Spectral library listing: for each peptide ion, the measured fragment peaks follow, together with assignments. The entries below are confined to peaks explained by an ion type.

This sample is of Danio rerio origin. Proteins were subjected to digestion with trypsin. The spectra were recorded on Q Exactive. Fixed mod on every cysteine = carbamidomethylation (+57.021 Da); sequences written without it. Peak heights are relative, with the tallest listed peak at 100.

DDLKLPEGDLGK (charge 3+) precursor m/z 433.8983
129.102, 100 y1-H2O; 147.113, 24 y1; 204.134, 23 y2; 715.359, 20 y7; 317.218, 17 y3;
203.066, 16 a2; 130.086, 16 y1-NH3; 489.267, 15 y5; 102.055, 10 imm(E); 399.150, 9 PEGD internal;
231.061, 8 b2; 618.306, 8 y6; 585.327, 8 b5; 828.444, 7 y8; 600.300, 7 y6-H2O;
567.314, 6 b5-H2O; 186.123, 6 y2-H2O; 355.269, 5 LKL internal; 187.108, 5 y2-NH3; 512.236, 5 PEGDL internal
Confidence in the match: 99%